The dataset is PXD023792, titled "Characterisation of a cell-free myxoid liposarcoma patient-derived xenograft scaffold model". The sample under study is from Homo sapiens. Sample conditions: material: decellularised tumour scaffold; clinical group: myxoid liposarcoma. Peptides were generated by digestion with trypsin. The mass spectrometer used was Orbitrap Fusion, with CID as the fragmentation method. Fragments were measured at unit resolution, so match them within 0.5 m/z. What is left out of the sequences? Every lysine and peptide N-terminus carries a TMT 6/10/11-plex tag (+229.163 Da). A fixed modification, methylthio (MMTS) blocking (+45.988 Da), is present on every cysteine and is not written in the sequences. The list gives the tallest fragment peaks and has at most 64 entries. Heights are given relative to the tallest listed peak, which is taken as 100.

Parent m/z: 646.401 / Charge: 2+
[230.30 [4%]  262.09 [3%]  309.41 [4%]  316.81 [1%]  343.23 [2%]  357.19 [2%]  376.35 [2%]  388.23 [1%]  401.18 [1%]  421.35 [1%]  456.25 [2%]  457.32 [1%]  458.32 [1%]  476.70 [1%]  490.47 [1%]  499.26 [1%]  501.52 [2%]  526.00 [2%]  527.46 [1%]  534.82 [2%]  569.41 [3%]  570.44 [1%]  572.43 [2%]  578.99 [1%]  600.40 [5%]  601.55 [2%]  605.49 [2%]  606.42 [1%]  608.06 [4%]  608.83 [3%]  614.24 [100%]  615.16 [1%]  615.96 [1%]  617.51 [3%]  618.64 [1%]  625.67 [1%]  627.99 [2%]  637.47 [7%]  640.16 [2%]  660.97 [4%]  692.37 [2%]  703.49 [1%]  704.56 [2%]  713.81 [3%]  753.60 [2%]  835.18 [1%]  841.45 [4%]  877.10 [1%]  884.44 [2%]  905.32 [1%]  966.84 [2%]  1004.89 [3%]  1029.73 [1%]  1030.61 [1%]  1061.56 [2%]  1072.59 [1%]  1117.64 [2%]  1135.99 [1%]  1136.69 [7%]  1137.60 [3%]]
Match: SALVLQYLR (prob. 0.90)
Modified residues: only the fixed ones
Chemical formula: C57[13C]4H103N14[15N]O15
Cleavages seen: 4 of 8
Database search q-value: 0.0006
Protein match: Coagulation factor IX (F9, P00740)
Location: 365-373
Protein's organism: Homo sapiens
Neutral mass: 1290.787 Da
What each peak is: b(3) 501.52; b(4) 600.40; b(4) isotope 601.55; precursor-H2O++ 637.47; y(5) 692.37; b(6) 841.45; b(8) 1117.64